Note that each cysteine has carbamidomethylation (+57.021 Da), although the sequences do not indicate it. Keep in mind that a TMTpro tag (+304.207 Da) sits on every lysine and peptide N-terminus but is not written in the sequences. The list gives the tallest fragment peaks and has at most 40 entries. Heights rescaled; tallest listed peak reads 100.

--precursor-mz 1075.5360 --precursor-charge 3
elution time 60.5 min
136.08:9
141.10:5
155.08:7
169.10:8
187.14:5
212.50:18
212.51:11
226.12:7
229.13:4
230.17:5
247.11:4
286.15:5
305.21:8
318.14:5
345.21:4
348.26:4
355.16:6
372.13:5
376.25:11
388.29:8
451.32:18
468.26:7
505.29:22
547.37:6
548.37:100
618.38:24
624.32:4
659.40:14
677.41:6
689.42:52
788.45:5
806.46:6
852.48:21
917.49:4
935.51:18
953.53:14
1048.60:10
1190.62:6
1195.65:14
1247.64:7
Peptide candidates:
1. AELAYTLEPAGEGPGGCGPGTEEEPK (0.99)
Modifications: only the fixed ones; Chemical formula: C127[13C]14H220N30[15N]4O49S; Calculated mass: 3223.5840 Da; Precursor error: +0.7 ppm; Explained intensity: 80%; Bonds covered: 13 of 25; Neutral mass: 3223.586 Da
Fragment matches: 548.37 = y2, 689.42 = b4, 618.38 = b3, 505.29 = b2, 852.48 = b5, 451.32 = y1, 953.53 = b6, 659.40 = y3-H2O, 1195.65 = b8, 376.25 = b1, 1048.60 = b7-H2O, 136.08 = Imm-Y, 305.21 = intact tag, 169.10 = internal-PA, 1247.64 = y9, 155.08 = internal-GP, 226.12 = internal-PAG, 1190.62 = y8, 677.41 = y3, 806.46 = y4, 355.16 = internal-EPAG, 141.10 = internal-PA-CO, 788.45 = y4-H2O, 372.13 = internal-PGGC, 917.49 = y5-H2O, 624.32 = y9²⁺, 348.26 = a1

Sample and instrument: This one is from Rattus norvegicus. Sample conditions: material: whole brain. The protein sample was treated with trypsin for digestion. These are HCD spectra acquired on Orbitrap Fusion.